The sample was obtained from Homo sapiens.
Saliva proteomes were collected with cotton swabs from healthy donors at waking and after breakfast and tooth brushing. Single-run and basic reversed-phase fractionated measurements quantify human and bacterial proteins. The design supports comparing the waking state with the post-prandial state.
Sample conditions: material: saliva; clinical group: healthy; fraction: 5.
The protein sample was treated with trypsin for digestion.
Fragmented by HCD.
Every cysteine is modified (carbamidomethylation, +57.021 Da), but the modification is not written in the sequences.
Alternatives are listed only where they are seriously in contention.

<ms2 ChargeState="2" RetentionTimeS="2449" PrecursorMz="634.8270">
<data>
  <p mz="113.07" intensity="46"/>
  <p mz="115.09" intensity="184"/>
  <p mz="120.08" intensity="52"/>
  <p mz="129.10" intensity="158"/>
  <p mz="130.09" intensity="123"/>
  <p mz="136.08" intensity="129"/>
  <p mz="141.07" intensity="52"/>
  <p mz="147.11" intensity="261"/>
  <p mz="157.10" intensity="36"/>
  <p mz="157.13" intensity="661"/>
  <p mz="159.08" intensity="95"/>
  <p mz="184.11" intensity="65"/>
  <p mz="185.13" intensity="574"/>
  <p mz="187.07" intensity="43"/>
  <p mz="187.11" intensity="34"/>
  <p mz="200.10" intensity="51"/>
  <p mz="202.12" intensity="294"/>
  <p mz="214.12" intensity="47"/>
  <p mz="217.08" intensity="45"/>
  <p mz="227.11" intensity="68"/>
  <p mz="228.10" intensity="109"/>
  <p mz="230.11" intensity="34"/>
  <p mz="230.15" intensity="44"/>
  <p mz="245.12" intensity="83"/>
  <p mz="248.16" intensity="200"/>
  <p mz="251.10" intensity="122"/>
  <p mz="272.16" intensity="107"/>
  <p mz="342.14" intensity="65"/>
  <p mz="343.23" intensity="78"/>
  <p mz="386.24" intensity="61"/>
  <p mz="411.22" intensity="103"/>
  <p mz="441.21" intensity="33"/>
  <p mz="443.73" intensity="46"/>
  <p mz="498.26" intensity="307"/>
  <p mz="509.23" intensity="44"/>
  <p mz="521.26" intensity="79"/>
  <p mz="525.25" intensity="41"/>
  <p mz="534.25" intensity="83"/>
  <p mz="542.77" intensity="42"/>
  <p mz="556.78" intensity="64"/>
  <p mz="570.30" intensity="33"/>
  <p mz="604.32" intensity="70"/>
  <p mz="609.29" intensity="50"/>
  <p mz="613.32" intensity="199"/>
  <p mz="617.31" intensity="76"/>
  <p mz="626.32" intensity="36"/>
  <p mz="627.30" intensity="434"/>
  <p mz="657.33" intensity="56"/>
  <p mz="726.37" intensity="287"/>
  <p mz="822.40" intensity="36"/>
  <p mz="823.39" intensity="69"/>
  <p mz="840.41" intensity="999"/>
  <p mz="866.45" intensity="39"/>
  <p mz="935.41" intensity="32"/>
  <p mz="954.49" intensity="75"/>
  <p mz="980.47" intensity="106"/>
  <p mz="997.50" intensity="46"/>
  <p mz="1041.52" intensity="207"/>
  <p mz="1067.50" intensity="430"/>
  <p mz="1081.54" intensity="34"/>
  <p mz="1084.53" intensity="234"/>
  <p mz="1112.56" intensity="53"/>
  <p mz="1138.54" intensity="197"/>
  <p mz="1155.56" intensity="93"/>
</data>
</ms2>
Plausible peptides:
* LASR[Deamidated]NVESYTK	secure
Molecular formula: C54H89N15O20
Calculated monoisotopic mass: 1267.6408 Da
Share of listed intensity explained: 73%
Bonds covered: 10 of 10
Protein's organism: Homo sapiens
Residues the ladder does not order: none
Fragment annotation: 147.11 -> y1; 248.16 -> y2; 411.22 -> y3; 498.26 -> y4; 627.30 -> y5; 726.37 -> y6; 840.41 -> y7; 997.50 -> y8; 1084.53 -> y9; 542.77 -> y9(2+); 1155.56 -> y10; 185.13 -> b2; 272.16 -> b3; 129.10 -> y1-H2O; 130.09 -> y1-NH3; 230.15 -> y2-H2O; 609.29 -> y5-H2O; 822.40 -> y7-H2O; 823.39 -> y7-NH3; 980.47 -> y8-NH3; 1067.50 -> y9-NH3; 534.25 -> y9-NH3(2+); 1138.54 -> y10-NH3; 157.13 -> a2; 626.32 -> precursor-NH3(2+); 141.07 -> int AS-H2O; 159.08 -> int AS; 214.12 -> int NV; 217.08 -> int ES; 227.11 -> int SR[Deamidated]-H2O; 245.12 -> int SR[Deamidated]; 251.10 -> int SY; 136.08 -> Imm-Y